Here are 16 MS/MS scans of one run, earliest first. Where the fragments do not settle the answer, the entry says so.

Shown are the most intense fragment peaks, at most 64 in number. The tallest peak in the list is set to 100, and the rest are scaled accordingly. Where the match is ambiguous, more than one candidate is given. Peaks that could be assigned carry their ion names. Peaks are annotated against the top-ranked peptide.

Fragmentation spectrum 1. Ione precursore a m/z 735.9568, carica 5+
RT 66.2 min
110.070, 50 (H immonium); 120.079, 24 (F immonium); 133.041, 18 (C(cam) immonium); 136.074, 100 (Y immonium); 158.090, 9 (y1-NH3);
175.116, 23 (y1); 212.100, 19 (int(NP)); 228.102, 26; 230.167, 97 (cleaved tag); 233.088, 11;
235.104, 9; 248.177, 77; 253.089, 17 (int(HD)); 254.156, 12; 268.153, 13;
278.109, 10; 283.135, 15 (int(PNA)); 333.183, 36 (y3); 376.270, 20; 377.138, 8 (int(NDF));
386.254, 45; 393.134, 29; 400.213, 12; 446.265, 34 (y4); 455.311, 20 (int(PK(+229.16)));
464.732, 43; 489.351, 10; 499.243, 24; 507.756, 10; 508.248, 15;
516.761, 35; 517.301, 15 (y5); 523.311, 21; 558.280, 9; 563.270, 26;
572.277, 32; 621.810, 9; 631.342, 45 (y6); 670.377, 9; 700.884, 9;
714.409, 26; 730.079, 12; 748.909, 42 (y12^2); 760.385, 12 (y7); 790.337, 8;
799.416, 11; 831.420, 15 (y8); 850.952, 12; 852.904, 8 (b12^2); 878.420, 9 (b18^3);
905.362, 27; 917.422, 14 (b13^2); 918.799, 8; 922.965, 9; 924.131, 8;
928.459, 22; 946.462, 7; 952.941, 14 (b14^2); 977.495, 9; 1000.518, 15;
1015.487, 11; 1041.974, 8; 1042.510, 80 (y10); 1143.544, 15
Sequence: (+229.16)-YNDFLHDPLSLC(+57.02)EAC(+57.02)NPK(+229.16)PNAENAISAR with an M+1 precursor
Match confidence: 0.80
Alternative assignments: (+229.16)-YNDFLHDPLSLC(+57.02)EAC(+57.02)N(+0.98)PK(+229.16)PNAENAISAR [0.10]
A deamidated peptide is hard to tell from a heavier isotope of the unmodified one.

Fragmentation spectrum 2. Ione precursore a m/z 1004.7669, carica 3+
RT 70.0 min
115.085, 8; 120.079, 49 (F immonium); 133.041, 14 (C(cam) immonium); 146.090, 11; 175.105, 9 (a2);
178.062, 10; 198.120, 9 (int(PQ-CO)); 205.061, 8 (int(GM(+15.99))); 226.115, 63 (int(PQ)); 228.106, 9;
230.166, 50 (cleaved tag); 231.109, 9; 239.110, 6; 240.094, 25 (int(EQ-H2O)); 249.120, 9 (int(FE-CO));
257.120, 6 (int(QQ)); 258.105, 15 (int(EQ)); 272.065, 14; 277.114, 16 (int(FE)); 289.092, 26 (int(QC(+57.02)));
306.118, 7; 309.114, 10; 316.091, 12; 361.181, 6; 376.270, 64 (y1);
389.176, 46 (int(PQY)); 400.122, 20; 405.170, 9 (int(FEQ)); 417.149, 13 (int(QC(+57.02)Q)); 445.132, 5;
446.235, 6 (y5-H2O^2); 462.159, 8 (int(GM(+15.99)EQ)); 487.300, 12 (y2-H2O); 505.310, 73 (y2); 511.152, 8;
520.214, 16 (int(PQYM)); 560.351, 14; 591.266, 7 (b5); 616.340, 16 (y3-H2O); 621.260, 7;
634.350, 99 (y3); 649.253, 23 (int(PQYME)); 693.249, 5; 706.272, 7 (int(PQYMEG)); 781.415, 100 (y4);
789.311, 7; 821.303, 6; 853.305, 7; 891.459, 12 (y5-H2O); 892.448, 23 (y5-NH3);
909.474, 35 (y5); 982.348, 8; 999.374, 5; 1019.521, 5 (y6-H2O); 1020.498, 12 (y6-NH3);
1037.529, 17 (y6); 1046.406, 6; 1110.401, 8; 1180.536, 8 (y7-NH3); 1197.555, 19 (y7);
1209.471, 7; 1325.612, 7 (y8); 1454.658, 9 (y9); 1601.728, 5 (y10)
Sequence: TTPQYMEGM(+15.99)EQVFEQC(+57.02)QQFEEK(+229.16)
Match confidence: 0.50
Alternative assignments: TTPQYM(+15.99)EGMEQVFEQC(+57.02)QQFEEK(+229.16) [0.50]
Positional isomers that this scan does not fully resolve.

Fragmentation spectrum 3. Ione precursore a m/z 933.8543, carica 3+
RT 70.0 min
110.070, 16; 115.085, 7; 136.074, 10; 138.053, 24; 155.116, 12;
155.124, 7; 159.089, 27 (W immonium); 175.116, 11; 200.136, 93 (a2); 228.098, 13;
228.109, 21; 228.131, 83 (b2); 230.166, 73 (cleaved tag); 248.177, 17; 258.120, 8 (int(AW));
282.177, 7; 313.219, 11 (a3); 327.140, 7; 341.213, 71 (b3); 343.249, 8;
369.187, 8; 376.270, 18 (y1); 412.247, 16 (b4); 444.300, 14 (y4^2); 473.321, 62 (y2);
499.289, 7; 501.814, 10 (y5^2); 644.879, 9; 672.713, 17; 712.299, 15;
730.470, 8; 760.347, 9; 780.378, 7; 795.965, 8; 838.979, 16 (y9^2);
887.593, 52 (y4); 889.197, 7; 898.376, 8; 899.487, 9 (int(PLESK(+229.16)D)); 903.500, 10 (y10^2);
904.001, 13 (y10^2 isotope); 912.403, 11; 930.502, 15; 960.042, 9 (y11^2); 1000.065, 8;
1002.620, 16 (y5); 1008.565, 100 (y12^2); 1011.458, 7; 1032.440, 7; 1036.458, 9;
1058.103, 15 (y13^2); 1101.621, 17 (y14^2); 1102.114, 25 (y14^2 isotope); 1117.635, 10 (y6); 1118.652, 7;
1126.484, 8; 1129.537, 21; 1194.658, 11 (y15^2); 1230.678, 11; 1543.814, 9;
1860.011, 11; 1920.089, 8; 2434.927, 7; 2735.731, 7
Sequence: NLIAWSVPLESK(+229.16)DDDGK(+229.16)PK(+229.16)
Match confidence: 0.99

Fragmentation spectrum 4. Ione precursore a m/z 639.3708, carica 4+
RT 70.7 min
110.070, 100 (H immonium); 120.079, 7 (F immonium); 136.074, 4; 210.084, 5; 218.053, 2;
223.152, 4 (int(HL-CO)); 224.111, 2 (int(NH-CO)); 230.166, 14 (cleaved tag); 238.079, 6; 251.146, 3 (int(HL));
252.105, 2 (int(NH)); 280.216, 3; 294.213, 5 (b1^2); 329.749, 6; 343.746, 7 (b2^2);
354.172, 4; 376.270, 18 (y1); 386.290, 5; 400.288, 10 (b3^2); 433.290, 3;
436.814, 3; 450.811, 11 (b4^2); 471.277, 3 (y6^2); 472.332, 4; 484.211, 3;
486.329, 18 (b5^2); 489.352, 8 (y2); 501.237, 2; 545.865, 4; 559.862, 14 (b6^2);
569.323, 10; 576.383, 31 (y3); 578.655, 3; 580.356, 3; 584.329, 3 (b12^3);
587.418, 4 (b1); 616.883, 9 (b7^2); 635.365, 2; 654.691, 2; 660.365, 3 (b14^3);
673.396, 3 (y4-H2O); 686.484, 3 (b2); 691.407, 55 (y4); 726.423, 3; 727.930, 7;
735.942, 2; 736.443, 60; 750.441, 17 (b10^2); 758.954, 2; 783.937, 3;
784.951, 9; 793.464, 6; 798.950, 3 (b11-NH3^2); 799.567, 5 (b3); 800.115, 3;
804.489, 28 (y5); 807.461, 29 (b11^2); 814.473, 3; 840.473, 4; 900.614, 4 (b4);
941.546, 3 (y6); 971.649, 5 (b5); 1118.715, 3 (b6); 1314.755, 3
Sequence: (+229.16)-K(+229.16)VITAFND(-18.01)GLNHLDSLK(+229.16)
Match confidence: 0.85

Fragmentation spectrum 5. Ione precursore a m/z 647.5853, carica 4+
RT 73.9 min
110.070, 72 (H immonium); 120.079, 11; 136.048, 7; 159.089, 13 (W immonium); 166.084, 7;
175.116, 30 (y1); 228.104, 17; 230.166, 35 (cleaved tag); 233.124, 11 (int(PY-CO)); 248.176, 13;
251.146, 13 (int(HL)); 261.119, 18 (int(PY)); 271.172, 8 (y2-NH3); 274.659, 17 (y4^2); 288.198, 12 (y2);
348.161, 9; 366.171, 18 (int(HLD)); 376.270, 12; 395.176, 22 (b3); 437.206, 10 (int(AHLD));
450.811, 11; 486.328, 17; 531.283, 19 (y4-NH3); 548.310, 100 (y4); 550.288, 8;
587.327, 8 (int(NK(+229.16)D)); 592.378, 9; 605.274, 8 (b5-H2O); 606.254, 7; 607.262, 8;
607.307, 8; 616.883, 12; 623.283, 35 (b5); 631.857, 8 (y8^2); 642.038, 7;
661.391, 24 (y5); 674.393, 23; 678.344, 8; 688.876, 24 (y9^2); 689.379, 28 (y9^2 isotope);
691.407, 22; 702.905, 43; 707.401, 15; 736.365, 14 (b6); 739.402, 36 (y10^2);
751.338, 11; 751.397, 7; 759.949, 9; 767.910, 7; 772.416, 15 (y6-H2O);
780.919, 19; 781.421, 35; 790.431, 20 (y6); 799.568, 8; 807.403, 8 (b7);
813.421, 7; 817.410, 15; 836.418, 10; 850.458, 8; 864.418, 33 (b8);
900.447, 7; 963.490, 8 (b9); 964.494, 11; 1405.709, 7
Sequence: WAHLDIAGVM(+15.99)TNK(+229.16)DEIPYLR
Match confidence: 0.99

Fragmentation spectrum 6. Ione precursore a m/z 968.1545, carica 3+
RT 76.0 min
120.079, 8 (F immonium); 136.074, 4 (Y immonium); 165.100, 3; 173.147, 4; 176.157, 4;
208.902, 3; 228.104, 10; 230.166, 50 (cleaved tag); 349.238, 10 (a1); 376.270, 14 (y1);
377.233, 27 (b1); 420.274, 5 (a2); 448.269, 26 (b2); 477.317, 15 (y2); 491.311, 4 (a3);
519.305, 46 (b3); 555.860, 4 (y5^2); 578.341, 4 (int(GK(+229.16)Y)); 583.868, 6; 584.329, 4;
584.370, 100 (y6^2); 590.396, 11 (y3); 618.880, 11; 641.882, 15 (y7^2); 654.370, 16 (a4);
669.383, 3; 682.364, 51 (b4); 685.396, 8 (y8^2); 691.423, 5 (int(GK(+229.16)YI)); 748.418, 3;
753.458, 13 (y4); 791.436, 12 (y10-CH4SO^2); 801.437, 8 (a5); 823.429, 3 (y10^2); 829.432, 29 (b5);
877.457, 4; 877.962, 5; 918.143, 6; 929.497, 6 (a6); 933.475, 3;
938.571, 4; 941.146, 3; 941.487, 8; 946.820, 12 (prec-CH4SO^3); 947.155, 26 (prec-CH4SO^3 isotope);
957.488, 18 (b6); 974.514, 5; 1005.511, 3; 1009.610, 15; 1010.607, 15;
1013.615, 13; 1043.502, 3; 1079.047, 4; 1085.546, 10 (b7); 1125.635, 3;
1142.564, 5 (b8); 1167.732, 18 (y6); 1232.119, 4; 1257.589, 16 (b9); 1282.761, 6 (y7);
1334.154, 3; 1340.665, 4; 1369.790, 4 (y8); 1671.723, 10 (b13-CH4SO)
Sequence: (+229.16)-FAAYFQQGDM(+15.99)ESN(+0.98)GK(+229.16)YITK(+229.16)
Match confidence: 0.90

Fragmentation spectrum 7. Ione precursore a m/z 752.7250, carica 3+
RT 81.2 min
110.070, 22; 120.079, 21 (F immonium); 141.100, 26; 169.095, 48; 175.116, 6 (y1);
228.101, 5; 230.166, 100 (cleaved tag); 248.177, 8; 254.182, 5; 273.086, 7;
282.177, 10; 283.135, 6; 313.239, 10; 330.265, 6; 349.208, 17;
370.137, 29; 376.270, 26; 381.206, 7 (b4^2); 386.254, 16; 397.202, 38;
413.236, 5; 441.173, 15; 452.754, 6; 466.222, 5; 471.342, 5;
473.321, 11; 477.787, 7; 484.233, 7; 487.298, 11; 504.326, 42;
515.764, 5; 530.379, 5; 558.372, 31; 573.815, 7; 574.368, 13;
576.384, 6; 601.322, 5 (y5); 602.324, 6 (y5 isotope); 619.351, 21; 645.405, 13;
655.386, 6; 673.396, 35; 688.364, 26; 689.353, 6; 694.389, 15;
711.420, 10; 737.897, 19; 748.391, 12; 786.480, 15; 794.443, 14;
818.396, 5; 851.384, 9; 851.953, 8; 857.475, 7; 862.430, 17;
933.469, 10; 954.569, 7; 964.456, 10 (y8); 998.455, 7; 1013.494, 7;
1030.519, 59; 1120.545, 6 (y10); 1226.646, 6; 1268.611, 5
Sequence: (+229.16)-RM(+15.99)IDQVFGVFESPELSR with an M+1 precursor
Match confidence: 0.35

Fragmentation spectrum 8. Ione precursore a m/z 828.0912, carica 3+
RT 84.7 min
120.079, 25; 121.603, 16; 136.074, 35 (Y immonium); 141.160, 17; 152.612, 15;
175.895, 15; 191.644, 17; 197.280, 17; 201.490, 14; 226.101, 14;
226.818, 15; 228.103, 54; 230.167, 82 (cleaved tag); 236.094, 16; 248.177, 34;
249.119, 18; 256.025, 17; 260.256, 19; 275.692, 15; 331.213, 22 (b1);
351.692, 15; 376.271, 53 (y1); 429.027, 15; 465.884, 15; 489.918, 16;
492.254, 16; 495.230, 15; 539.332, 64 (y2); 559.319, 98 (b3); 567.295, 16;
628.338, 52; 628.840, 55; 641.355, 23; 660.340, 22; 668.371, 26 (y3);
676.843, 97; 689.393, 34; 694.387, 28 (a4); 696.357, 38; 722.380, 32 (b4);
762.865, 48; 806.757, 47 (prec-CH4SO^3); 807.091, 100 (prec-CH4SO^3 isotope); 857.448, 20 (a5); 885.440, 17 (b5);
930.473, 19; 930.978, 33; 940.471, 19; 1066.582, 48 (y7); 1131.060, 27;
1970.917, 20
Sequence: (+229.16)-TLDYYM(+15.99)LRN(+0.98)GDILEYK(+229.16)
Match confidence: 0.90

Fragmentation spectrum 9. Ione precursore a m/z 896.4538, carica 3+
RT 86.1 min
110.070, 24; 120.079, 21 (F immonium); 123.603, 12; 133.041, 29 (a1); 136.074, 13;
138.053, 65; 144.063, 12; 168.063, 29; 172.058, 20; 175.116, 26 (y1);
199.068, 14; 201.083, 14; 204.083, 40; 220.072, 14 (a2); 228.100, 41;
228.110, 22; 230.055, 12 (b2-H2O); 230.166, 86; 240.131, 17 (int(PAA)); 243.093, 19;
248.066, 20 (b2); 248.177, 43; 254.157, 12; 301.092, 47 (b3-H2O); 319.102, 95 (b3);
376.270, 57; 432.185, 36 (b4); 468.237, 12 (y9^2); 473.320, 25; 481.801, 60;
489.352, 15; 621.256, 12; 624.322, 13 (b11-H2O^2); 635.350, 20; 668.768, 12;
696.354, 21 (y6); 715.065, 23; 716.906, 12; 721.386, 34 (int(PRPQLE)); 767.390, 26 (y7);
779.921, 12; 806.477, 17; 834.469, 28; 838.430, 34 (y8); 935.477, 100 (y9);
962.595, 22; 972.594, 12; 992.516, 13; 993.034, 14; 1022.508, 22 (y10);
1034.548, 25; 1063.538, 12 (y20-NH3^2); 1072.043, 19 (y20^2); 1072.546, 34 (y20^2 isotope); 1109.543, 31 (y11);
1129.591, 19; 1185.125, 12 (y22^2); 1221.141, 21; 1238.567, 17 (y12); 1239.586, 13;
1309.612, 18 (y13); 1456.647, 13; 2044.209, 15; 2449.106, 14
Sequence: C(+57.02)SALIPRPQLELAESSPAASFLSSR
Match confidence: 0.90

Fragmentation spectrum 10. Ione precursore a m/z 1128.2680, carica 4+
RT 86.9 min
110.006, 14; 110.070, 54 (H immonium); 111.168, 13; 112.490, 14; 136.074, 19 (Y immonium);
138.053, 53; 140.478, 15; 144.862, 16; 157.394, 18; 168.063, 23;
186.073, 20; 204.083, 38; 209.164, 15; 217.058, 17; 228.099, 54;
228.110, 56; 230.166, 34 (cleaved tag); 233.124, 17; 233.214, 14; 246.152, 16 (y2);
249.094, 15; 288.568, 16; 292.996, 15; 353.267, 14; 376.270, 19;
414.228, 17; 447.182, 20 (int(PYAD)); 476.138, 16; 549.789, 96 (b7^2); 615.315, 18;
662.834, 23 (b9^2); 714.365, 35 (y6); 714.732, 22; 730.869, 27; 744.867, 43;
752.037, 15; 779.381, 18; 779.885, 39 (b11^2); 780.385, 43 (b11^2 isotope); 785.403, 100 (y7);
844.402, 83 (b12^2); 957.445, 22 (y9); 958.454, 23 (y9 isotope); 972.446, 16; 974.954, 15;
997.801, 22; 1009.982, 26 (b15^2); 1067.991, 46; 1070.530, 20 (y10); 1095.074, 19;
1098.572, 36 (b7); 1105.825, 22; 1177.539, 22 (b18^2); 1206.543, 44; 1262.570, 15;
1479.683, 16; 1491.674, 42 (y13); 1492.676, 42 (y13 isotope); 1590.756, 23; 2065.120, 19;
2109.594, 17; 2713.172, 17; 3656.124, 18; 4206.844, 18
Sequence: (+229.16)-LFHRAEDEPYAEPYADYGGLQEHVYEEIGDAPELEAR with an M+2 precursor
Match confidence: 0.85
Alternative assignments: (+229.16)-LFHRAEDEPYAEPYADYGGLQ(+0.98)EHVYEEIGDAPELEAR with an M+1 precursor [0.05]
A deamidated peptide is hard to tell from a heavier isotope of the unmodified one.

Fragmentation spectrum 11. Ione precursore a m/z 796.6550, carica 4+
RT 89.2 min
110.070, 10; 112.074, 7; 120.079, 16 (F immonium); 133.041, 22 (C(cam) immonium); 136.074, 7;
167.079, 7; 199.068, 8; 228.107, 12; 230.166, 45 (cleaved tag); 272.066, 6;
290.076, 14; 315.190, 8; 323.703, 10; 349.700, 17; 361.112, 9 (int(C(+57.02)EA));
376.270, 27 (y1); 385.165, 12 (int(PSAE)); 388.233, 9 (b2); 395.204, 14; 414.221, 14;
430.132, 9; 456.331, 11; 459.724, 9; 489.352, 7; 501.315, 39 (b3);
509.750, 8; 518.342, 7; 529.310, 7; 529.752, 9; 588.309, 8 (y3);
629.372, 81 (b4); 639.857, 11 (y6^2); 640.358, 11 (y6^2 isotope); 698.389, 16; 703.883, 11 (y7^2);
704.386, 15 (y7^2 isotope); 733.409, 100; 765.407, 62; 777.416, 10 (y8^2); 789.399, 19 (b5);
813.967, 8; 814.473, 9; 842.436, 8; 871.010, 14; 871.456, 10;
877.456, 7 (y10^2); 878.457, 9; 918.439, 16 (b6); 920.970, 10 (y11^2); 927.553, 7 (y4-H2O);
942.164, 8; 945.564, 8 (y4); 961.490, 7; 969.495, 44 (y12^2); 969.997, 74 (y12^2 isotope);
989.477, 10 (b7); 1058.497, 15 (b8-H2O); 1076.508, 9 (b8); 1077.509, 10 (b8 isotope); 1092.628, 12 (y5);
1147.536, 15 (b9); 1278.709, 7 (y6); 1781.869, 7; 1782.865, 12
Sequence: (+229.16)-GTLQC(+57.02)EASAVPSAEFQWFK(+229.16)DD(-18.01)K(+229.16)
Match confidence: 0.45
Alternative assignments: (+229.16)-GTLQC(+57.02)EASAVPSAEFQWFK(+229.16)D(-18.01)DK(+229.16) [0.45]
Positional isomers that this scan does not fully resolve.

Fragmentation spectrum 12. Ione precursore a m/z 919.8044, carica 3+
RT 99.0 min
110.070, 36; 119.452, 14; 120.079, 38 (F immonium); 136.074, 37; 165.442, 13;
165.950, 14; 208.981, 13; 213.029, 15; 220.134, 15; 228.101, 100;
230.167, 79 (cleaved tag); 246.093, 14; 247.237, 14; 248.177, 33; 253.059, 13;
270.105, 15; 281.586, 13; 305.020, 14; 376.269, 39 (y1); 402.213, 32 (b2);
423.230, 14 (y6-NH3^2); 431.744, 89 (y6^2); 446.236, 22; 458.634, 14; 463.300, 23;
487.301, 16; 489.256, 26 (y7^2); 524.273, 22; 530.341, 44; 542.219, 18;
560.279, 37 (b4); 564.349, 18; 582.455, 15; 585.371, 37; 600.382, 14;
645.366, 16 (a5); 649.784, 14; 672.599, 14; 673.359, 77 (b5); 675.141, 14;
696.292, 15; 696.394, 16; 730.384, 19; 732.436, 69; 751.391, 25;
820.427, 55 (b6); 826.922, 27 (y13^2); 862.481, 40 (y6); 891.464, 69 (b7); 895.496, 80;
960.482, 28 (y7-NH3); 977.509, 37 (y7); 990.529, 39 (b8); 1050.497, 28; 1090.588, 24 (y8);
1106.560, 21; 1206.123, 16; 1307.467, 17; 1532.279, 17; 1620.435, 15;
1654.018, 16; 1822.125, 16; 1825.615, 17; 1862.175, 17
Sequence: (+229.16)-GDSALFAVN(+0.98)GFNMLIN(+0.98)GGSERK(+229.16)
Match confidence: 0.65
Alternative assignments: (+229.16)-GDSALFAVNGFNMLIN(+0.98)GGSERK(+229.16) with an M+1 precursor [0.30]
A deamidated peptide is hard to tell from a heavier isotope of the unmodified one.

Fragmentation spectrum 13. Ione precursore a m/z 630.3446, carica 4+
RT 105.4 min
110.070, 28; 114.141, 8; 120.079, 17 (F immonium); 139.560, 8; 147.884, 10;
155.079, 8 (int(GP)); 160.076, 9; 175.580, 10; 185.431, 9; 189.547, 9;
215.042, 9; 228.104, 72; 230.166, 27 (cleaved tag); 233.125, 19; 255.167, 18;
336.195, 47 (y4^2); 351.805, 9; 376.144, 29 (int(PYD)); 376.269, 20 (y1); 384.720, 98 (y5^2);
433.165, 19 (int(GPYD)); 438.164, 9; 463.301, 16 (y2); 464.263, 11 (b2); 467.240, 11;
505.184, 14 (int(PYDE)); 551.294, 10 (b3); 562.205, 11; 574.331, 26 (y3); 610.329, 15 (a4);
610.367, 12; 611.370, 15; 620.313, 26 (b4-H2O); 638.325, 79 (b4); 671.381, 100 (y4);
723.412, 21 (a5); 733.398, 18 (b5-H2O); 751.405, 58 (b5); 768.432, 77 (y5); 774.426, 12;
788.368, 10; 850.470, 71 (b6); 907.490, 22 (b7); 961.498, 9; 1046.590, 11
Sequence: (+229.16)-FSSSIVGPYDEIILPPE(-18.01)SK(+229.16)
Match confidence: 0.85
Alternative assignments: (+229.16)-FSSSIVGPYDEIILPPES(-18.01)K(+229.16) [0.05]
Positional isomers that this scan does not fully resolve.

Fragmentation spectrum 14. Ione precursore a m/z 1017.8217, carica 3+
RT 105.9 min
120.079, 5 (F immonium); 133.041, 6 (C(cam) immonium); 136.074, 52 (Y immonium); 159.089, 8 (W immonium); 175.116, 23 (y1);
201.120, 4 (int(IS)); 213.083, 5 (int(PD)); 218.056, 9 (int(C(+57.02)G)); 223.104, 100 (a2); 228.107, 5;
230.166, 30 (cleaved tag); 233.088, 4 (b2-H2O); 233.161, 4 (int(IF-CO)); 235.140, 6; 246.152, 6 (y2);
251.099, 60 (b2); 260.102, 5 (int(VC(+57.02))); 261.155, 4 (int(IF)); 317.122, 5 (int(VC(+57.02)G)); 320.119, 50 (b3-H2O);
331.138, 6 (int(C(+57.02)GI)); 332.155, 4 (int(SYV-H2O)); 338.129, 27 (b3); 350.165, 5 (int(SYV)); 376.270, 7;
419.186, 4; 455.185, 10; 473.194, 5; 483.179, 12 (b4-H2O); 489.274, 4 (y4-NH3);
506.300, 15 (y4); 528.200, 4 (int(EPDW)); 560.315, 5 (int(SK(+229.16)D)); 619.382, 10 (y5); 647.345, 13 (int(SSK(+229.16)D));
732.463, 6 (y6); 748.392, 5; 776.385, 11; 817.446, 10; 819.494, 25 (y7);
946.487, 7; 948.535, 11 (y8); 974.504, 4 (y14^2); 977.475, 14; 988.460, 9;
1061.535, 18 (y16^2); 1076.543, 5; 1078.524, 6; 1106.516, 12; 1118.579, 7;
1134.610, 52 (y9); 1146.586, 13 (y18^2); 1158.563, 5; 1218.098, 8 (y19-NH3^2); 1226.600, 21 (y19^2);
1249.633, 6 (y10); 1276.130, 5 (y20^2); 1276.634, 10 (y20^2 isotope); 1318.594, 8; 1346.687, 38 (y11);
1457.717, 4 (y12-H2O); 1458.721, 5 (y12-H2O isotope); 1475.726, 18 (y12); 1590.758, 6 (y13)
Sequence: SYSYVC(+57.02)GISSK(+229.16)DEPDWESLIFLAR
Match confidence: 0.99

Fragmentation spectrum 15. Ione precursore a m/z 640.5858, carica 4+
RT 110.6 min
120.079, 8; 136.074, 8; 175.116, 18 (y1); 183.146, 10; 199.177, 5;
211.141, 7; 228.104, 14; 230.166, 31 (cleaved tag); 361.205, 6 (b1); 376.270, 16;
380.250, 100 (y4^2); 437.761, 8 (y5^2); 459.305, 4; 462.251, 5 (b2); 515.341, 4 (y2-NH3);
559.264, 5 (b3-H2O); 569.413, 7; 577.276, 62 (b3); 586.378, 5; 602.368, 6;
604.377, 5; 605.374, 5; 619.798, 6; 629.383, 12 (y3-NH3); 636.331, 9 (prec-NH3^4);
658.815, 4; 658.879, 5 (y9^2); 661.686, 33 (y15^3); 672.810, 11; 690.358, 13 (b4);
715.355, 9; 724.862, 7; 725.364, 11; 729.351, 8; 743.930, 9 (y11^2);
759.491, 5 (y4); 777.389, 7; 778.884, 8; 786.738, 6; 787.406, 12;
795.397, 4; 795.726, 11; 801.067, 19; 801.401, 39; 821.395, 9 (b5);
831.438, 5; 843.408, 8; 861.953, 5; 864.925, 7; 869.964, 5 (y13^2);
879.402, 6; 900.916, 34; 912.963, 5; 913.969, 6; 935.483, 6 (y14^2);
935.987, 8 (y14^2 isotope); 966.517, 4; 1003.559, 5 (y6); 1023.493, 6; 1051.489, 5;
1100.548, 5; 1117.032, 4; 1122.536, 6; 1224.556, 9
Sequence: (+229.16)-MTDIMTEGITIVEDINK(+229.16)R with a sodium ion in place of a proton (+21.982 Da) (unlocalised)
Match confidence: 0.90

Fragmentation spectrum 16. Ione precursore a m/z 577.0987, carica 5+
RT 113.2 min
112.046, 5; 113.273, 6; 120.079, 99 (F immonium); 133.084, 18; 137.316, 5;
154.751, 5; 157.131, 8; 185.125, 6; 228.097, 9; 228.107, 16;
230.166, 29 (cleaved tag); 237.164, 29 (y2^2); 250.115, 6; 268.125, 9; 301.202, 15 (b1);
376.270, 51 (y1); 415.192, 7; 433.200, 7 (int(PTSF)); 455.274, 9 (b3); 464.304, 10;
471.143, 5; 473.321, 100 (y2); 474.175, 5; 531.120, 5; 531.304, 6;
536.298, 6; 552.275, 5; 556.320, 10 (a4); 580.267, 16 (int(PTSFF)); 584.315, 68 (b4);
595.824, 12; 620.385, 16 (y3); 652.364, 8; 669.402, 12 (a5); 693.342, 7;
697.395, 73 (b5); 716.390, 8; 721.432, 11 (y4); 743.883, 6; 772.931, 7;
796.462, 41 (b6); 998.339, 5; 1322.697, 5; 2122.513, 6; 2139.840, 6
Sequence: (+229.16)-APGELVPTSFFIGDQN(+0.98)GEATFPK(+229.16)
Match confidence: 0.80

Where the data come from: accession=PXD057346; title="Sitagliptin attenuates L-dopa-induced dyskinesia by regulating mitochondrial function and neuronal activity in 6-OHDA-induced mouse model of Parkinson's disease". Biological source: Mus musculus. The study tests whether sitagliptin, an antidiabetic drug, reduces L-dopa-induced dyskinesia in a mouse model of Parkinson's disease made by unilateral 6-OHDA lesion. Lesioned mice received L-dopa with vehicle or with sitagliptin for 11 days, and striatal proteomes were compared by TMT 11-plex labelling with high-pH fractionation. Conditions of this sample: run type: fraction series; material: striatum; mixed conditions: vehicle + L-dopa and sitagliptin + L-dopa; fraction: fraction 03. The peptides come from proteins digested with trypsin. Note that the data were acquired on Orbitrap Exploris 240 with HCD fragmentation.